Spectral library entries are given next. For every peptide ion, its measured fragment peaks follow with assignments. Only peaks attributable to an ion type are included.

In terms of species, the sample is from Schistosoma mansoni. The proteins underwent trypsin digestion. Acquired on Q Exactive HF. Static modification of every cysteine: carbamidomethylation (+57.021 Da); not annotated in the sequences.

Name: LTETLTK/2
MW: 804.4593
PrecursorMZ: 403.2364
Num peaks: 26
74.060 4 T immonium
84.081 6 K-NH3 immonium
86.097 100 L/I immonium
129.102 6 y_1-H2O
130.086 3 y_1-NH3
147.112 6 y_1
187.144 16 a_2
197.128 3 b_2-H2O
203.102 2 int TE-CO
213.086 4 int TE-H2O
215.139 8 b_2
230.149 4 y_2-H2O
231.097 6 int TE
248.159 17 y_2
314.134 4 int TET-H2O
326.170 3 b_3-H2O
332.144 6 int TET
361.243 8 y_3
427.217 5 b_4-H2O
444.281 1 y_4-H2O
445.228 2 b_4
462.291 13 y_4
573.322 9 y_5-H2O
591.334 21 y_5
674.374 2 y_6-H2O
692.381 24 y_6
Certainty: 0.99